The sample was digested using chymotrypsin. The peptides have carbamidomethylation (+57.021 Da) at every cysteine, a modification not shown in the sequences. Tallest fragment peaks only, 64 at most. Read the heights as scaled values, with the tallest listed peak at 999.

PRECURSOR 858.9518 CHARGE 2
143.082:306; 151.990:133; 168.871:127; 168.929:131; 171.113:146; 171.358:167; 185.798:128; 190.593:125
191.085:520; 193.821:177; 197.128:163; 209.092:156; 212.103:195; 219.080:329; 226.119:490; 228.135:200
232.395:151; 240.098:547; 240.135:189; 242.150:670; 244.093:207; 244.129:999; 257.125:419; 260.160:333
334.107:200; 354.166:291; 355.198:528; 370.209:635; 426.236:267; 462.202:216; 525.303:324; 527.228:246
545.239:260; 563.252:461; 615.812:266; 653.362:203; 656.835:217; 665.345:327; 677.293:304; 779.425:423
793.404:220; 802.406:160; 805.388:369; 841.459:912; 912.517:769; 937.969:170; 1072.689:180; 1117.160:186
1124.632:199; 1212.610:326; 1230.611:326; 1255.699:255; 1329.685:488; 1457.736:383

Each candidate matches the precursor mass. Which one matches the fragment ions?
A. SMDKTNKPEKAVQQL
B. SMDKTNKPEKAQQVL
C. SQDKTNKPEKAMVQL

SMDKTNKPEKAVQQL, choice A. b and y ions matched in the spectrum: 15 for A, 11 for B and 4 for C.

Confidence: confident, 99%
Annotation: y2 +QL = 260.16, y8 = 912.52, y11 +TNK = 1255.70, b2 +SM = 219.08, b3 +D = 334.11, b4 +K = 462.20, b5 +T = 563.25, b6 +N = 677.29, b7 +K = 805.39, b11 = 1230.61, b11++ = 615.81, b12 +V = 1329.69, b12++ = 665.35, b13 +Q = 1457.74, b14++ +Q = 793.40, y2-H2O = 242.15, y3-H2O = 370.21, b5-H2O = 545.24, b11-H2O = 1212.61, b12-NH3++ = 656.84, a2 = 191.09, int. KPE = 355.20, int. PEKA = 426.24, int. PEKAV = 525.30, int. PEKAVQ = 653.36